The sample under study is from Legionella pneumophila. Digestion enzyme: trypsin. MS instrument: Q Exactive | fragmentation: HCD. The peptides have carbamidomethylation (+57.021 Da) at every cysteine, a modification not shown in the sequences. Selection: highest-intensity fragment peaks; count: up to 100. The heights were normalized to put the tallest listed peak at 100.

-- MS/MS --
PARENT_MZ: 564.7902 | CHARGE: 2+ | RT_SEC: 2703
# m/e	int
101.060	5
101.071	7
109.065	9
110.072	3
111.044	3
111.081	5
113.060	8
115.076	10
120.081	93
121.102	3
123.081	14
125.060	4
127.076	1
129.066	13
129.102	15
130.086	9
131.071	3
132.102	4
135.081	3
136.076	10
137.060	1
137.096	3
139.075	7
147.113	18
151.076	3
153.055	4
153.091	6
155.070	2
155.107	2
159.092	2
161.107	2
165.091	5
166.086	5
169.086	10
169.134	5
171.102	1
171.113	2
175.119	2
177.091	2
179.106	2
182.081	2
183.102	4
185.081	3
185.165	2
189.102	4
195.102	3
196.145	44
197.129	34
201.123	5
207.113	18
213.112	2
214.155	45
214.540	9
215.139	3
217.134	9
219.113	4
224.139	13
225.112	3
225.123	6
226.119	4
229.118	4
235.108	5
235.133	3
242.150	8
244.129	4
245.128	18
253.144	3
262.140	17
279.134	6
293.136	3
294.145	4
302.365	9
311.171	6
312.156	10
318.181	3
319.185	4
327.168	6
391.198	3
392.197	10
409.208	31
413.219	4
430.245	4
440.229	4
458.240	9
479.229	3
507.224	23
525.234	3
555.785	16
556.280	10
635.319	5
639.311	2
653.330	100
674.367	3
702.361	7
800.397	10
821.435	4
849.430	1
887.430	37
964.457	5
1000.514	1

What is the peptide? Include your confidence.
QISFPFFDK
Reliability: 0.99

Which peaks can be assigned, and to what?
ion	m/z
y(1)	147.113
y(2)	262.140
y(3)	409.208
y(4)	556.280
y(5)	653.330
y(5)++	327.168
y(6)	800.397
y(7)	887.430
y(8)	1000.514
b(2)	242.150
y(1)-H2O	129.102
y(1)-NH3	130.086
y(2)-H2O	244.129
y(3)-H2O	391.198
y(5)-H2O	635.319
b(2)-H2O	224.139
b(2)-NH3	225.123
b(3)-H2O	311.171
b(3)-NH3	312.156
b(4)-H2O	458.240
b(6)-H2O	702.361
b(7)-H2O	849.430
b(8)-H2O	964.457
a(1)	101.071
a(2)	214.155
precursor-H2O++	555.785
int IS	201.123
int SF-CO	207.113
int FP-CO	217.134
int SF	235.108
int FP	245.128
int FPF	392.197
int SFPF	479.229
int PFFD	507.224
imm(F)	120.081

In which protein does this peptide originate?
Monooxygenase (C3928_04825, A0A2S6F1P4), residues 328 to 336; number of other genes with the same peptide: 4.

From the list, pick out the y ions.
y1, y2, y3, y4, y5, y6, y7 and y8.